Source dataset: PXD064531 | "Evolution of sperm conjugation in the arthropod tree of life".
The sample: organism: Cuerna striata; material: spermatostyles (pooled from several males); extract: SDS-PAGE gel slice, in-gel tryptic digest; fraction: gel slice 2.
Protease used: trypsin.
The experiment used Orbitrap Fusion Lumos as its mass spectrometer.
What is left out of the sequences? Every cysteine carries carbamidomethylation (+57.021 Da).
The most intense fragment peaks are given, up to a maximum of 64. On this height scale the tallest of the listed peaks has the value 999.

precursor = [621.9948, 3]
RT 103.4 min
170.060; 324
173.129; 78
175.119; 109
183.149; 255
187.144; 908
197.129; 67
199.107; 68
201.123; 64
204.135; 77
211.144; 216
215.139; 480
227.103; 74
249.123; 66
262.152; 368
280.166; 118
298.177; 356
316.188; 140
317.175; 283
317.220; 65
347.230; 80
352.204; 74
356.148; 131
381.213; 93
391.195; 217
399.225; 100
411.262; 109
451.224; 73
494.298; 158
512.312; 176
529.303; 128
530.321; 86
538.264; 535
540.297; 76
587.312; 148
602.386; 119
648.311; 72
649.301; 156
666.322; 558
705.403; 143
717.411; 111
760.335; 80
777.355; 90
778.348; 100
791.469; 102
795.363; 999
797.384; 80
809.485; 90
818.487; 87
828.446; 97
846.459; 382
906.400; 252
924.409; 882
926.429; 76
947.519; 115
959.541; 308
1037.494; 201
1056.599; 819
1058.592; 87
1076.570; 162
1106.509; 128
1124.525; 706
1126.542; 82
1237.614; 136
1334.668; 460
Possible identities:
1. TLTLTPLSLEEQFESR [high]
Error: +0.0 ppm; Source protein: Dynein regulatory complex subunit 7 (g.12606, A0A1B6EYQ7); Location: 241-256; Precursor neutral mass: 1862.963 Da; Order taken from the database: T1-L2, L4-T5
Ion assignments:
170.060; 324 none
173.129; 78 internal-LS-CO
175.119; 109 y1
183.149; 255 internal-PL-CO
187.144; 908 a2
197.129; 67 b2-H2O
199.107; 68 internal-TP
201.123; 64 internal-LS
204.135; 77 none
211.144; 216 internal-PL
215.139; 480 b2
227.103; 74 none
249.123; 66 none
262.152; 368 y2
280.166; 118 none
298.177; 356 b3-H2O
316.188; 140 b3
317.175; 283 none
317.220; 65 none
347.230; 80 none
352.204; 74 none
356.148; 131 none
381.213; 93 none
391.195; 217 y3
399.225; 100 internal-TPLS
411.262; 109 b4-H2O
451.224; 73 none
494.298; 158 none
512.312; 176 b5-H2O
529.303; 128 none
530.321; 86 b5
538.264; 535 y4
540.297; 76 none
587.312; 148 none
602.386; 119 none
648.311; 72 y5-H2O
649.301; 156 y5-NH3
666.322; 558 y5
705.403; 143 none
717.411; 111 none
760.335; 80 none
777.355; 90 y6-H2O
778.348; 100 none
791.469; 102 none
795.363; 999 y6
797.384; 80 none
809.485; 90 b8-H2O
818.487; 87 none
828.446; 97 none
846.459; 382 none
906.400; 252 y7-H2O
924.409; 882 y7
926.429; 76 none
947.519; 115 none
959.541; 308 none
1037.494; 201 y8
1056.599; 819 none
1058.592; 87 none
1076.570; 162 none
1106.509; 128 y9-H2O
1124.525; 706 y9
1126.542; 82 none
1237.614; 136 y10
1334.668; 460 y11